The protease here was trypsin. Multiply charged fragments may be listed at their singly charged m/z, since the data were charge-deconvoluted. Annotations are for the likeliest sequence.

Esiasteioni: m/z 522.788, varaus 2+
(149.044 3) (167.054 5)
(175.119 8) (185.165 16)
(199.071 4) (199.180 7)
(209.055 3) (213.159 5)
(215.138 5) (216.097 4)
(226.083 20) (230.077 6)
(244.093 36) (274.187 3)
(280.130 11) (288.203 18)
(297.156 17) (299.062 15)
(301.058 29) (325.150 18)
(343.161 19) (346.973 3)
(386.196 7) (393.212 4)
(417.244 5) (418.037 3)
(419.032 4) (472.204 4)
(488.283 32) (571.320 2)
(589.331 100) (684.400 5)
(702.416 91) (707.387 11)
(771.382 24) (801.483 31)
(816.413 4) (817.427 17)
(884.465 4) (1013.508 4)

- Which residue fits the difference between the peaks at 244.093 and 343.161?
  They sit 99.068 apart, and that matches valine (V) (residue mass 99.068).

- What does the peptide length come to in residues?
  Length: 9 residues.

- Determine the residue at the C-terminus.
  The residue is arginine (R).

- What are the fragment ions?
  175.119 = y1; 288.203 = y2; 417.244 = y3; 488.283 = y4; 589.331 = y5; 702.416 = y6; 801.483 = y7; 244.093 = b2; 343.161 = b3; 571.320 = y5-H2O; 684.400 = y6-H2O; 226.083 = b2-H2O; 325.150 = b3-H2O; 216.097 = a2; 185.165 = VL-CO internal; 213.159 = VL internal; 215.138 = LT internal

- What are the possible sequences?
  ENVLTAELR (0.99)

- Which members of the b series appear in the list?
  b2 and b3.

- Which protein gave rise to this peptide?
  Protein tweety homolog (LOC118264131, A0A9R0F688, Spodoptera frugiperda), residues 309 to 317 (other genes whose proteins hold it: 3).

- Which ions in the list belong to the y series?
  y1, y2, y3, y4, y5, y6 and y7.